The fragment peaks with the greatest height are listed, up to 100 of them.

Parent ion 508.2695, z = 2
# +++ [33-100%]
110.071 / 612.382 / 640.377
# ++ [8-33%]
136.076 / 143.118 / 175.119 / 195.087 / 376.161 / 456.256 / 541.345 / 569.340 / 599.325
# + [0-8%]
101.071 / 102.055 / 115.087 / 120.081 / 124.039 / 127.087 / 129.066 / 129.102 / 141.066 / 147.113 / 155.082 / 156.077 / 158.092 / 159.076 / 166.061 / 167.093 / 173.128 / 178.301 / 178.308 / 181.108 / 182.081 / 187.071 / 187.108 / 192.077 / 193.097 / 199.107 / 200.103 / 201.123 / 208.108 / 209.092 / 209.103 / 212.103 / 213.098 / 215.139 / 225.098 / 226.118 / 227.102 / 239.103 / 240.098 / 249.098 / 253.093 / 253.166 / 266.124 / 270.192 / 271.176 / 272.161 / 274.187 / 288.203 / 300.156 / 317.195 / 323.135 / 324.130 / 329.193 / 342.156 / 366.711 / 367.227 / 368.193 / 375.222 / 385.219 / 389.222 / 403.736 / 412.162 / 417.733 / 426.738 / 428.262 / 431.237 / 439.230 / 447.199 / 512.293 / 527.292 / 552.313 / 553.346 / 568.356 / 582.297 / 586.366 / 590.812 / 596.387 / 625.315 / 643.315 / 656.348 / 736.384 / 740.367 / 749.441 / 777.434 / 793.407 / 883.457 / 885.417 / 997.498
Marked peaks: y1 = 182.081 | y2 = 239.103 | y3 = 376.161 | y4 = 447.199 | b2 = 270.192 | b3 = 385.219 | b4 = 456.256 | b5 = 569.340 | b6 = 640.377 | b7 = 777.434 | b7++ = 389.222 | b8++ = 417.733 | y8-NH3 = 885.417 | b2-NH3 = 253.166 | b3-NH3 = 368.193 | b4-NH3 = 439.230 | b5-NH3 = 552.313 | a4 = 428.262 | a5 = 541.345 | a6 = 612.382 | a7 = 749.441 | int(DA-CO) = 159.076 | int(HG-CO) = 167.093 | int(AH-CO) = 181.108 | int(DA) = 187.071 | int(HG) = 195.087 | int(AH) = 209.103 | int(AHG) = 266.124 | int(DAI) = 300.156 | Imm-H = 110.071 | Imm-Y = 136.076
Peptide call: IRDAIAHGY, very high, 99%
Modifications: none
Formula: C45H70N14O13
Matched intensity: 64%
Bond coverage: 7 of 8
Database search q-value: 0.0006
Measured neutral mass: 1014.524 Da
Residues the ladder does not order: I1-R2

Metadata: Species sampled: Scylla paramamosain. Peptides were generated by digestion with trypsin. The instrument in this experiment was Orbitrap Fusion Lumos; ions were fragmented by HCD.